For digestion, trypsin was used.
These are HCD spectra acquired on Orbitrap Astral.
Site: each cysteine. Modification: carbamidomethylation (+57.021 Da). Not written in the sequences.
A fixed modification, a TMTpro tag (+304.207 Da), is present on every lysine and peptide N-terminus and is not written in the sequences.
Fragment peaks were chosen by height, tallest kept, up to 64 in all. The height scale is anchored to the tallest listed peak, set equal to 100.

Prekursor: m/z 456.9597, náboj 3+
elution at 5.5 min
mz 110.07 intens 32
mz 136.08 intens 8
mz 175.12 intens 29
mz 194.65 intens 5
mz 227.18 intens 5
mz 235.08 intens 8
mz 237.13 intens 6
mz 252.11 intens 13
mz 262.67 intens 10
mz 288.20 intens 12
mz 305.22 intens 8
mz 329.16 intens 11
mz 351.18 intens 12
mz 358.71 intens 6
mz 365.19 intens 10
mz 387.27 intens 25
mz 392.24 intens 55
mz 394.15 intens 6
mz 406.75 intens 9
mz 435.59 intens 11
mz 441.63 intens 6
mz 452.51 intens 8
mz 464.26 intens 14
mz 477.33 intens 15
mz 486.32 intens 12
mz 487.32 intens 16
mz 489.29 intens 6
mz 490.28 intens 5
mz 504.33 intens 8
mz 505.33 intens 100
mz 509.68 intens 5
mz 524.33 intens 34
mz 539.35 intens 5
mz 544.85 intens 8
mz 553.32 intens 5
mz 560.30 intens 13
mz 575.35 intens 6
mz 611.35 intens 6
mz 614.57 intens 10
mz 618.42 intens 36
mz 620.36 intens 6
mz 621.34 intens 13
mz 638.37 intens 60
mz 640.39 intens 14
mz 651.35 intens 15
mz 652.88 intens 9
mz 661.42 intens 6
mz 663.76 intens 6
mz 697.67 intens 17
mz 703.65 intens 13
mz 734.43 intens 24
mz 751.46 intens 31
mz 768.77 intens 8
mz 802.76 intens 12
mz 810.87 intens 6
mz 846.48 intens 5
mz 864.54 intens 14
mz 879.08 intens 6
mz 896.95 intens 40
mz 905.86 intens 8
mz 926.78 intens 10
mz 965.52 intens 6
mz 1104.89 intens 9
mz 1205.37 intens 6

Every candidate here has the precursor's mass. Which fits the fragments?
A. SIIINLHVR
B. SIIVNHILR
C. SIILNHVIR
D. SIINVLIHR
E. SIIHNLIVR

Candidate C. Ion types: b and y; matched: 9 for A, 7 for B, 11 for C, 6 for D and 7 for E.

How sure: 99%
Labelled peaks:
y1: 175.12
y2: 288.20
y3: 387.27
y4: 524.33
y4^2: 262.67
y5: 638.37
y6: 751.46
y7: 864.54
b1: 392.24
b2: 505.33
b3: 618.42
y5-NH3: 621.34
y6-NH3: 734.43
b2-H2O: 487.32
a2: 477.33
internal II: 227.18
internal HV: 237.13
internal NH: 252.11
internal NHV: 351.18
internal LNH: 365.19
internal LNHV: 464.26
immonium H: 110.07